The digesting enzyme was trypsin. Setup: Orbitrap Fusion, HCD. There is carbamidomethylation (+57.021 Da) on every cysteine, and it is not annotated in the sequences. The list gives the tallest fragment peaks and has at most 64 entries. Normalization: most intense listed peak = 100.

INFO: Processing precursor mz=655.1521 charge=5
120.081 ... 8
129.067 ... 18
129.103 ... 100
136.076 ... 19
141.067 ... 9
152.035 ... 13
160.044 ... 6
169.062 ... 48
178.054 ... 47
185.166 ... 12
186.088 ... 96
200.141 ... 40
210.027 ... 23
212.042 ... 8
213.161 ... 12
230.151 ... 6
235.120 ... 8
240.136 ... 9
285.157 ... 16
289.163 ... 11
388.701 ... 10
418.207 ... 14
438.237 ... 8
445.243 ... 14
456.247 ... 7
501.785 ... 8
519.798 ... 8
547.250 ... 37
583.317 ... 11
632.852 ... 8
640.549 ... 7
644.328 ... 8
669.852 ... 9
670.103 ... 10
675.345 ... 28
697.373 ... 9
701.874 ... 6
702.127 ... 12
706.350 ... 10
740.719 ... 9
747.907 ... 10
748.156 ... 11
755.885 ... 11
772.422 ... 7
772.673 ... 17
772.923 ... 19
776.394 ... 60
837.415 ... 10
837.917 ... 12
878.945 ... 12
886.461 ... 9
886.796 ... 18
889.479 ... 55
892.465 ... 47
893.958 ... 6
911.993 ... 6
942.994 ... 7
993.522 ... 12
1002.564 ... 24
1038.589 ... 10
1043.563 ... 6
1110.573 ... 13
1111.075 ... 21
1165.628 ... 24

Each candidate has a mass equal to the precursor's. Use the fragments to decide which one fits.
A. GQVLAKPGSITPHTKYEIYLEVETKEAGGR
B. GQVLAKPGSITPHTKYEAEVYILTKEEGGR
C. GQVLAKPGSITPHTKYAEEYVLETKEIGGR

Pick B, GQVLAKPGSITPHTKYEAEVYILTKEEGGR. Matched b and y ions: 10 for A, 22 for B and 15 for C.

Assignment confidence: 99%
Interpreted peaks:
  186.088 b2
  776.394 y7
  889.479 y8
  169.062 b2-NH3
  892.465 y24³⁺
  200.141 int AK
  547.250 y5
  675.345 y6
  1165.628 y10
  1002.564 y9
  1111.075 y19²⁺ isotope
  136.076 imm. Y
  285.157 b3
  445.243 y8²⁺
  418.207 y4
  1110.573 y19²⁺
  185.166 int VL-CO
  213.161 int VL
  878.945 y15²⁺
  993.522 y17²⁺
  289.163 y3
  583.317 y10²⁺
  388.701 y7²⁺
  740.719 y19³⁺
  697.373 y12²⁺
  501.785 y9²⁺
  632.852 y11²⁺
  235.120 int PH
  456.247 int PGSIT
  942.994 y16²⁺
  230.151 int TK